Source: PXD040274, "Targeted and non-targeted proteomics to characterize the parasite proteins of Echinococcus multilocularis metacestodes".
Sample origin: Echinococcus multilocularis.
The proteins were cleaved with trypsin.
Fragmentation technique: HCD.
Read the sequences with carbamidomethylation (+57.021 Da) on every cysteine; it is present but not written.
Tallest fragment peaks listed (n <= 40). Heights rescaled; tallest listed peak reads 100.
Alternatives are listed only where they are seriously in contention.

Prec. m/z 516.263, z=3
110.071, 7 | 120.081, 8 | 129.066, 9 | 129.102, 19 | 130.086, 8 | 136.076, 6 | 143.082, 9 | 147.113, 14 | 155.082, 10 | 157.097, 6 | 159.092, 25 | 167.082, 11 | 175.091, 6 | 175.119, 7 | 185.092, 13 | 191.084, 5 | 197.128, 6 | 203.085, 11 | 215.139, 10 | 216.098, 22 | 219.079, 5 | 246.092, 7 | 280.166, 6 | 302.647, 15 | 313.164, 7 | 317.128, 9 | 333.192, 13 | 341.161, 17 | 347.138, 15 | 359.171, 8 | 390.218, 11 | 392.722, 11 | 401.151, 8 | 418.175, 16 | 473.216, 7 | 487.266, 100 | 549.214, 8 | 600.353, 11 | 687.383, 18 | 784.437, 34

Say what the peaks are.
147.113 y1 +K, 333.192 y2 +W, 390.218 y3 +G, 487.266 y4 +P, 600.353 y5 +L, 687.383 y6 +S, 784.437 y7 +P, 392.722 y7²⁺, 216.098 b2 +TN, 347.138 b3 +M, 418.175 b4 +A, 549.214 b5 +M, 129.102 y1-H2O, 130.086 y1-NH3, 401.151 b4-NH3, 155.082 internal PG, 157.097 internal PS-CO, 167.082 internal PS-H2O, 175.091 internal MA-CO, 185.092 internal PS, 197.128 internal LT-H2O, 203.085 internal MA, 215.139 internal LT, 246.092 internal NM, 317.128 internal NMA, 341.161 internal PGW, 159.092 immonium W

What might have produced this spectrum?
TNMAMLTPSLPGWK (secure, 99%)

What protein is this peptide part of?
phosphoenolpyruvate carboxykinase (GTP) (I3NX80), residues 313 to 326; it is shared, with other genes numbering 2.